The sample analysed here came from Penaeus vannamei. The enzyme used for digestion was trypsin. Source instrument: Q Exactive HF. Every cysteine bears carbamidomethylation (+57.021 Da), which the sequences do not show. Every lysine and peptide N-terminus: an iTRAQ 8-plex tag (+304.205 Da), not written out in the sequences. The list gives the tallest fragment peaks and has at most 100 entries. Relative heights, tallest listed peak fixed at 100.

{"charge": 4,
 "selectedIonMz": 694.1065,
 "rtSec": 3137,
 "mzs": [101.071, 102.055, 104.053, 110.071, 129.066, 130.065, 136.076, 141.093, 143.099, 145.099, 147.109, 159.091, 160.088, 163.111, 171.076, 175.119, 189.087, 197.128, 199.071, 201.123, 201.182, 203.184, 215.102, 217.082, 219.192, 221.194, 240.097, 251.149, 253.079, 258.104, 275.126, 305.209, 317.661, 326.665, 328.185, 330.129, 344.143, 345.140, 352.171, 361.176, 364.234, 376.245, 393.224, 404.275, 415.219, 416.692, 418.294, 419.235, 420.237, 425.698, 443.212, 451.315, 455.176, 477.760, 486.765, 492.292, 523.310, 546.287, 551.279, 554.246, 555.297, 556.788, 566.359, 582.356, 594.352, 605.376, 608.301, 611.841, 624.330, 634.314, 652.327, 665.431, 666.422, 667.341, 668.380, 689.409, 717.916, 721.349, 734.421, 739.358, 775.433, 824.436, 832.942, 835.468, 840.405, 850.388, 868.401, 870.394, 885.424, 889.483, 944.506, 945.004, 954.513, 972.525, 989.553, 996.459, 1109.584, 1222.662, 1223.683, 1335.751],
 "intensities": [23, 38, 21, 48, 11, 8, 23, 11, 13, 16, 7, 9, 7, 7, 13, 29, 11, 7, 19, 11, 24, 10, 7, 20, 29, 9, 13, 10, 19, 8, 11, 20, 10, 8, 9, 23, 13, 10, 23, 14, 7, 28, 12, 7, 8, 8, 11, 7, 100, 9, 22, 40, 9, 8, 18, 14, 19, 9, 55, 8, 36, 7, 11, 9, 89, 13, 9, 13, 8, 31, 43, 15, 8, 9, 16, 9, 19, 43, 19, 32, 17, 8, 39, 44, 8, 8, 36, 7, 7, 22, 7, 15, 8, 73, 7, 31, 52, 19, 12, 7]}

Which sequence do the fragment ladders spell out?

In neutral form, the 4+ precursor at m/z 694.1065 has a mass of 2772.397 Da.

Reading the y ions from the C-terminus, with water plus a proton (19.018) as the start:
y1 175.119: +156.101 = R
y3 393.224: +218.105 = tentatively A + F, order unknown
y4 492.292: +99.068 = V
y5 605.376: +113.084 = L/I
y6 734.421: +129.045 = E
y7 835.468: +101.047 = T
y8 972.525: +137.057 = H
y9 1109.584: +137.059 = H
y10 1222.662: +113.078 = L/I
y11 1335.751: +113.089 = L/I
Final y -> MH+: 1437.65 = a gap, left open

The b series goes from the N-terminus, and its starting value is a proton (1.007):
b1 420.237: +419.230 = D with the terminal +304.21
b2 551.279: +131.042 = M
b3 652.327: +101.048 = T
b4 739.358: +87.031 = S
b5 868.401: +129.043 = E
b6 996.459: +128.058 = Q

The complement of y 1335.751 lies 442.20 from b 996.459: a gap, left open

So far the sequence reads DMTSEQ[442.20]LLHHTELV[218.105]R, with masses in place of the unread parts. Read L as L or I.

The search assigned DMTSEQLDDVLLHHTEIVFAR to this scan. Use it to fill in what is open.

The gap of 442.20 is LDDV, calculated 442.206.
The gap of 218.105 is FA, calculated 218.106.
Whole peptide: calculated 2772.406 Da, measured 2772.397.

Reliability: 99%
Peak identities: 101.07 = Q immonium; 102.06 = E immonium; 104.05 = M immonium; 110.07 = H immonium; 171.08 = int(TS-18); 175.12 = y1; 189.09 = int(TS); 199.07 = int(SE-18); 215.10 = int(DV); 217.08 = int(SE); 251.15 = int(LH); 275.13 = int(HH); 328.19 = int(DVL); 330.13 = int(DDV); 344.14 = int(LDD); 345.14 = int(SEQ); 364.23 = int(LLH); 393.22 = y3; 420.24 = b1; 443.21 = int(LDDV); 477.76 = y8-18(2+); 486.77 = y8(2+); 492.29 = y4; 546.29 = y9-18(2+); 551.28 = b2; 555.30 = y9(2+); 605.38 = y5; 611.84 = y10(2+); 624.33 = a3; 634.31 = b3-18; 652.33 = b3; 668.38 = y11(2+); 717.92 = y12(2+); 721.35 = b4-18; 734.42 = y6; 739.36 = b4; 775.43 = y13(2+); 824.44 = y14-17(2+); 832.94 = y14(2+); 835.47 = y7; 840.41 = a5; 850.39 = b5-18; 868.40 = b5; 889.48 = y15(2+); 944.51 = y16-18(2+); 945.00 = y16-17(2+); 954.51 = y8-18; 972.53 = y8; 996.46 = b6; 1109.58 = y9; 1222.66 = y10; 1335.75 = y11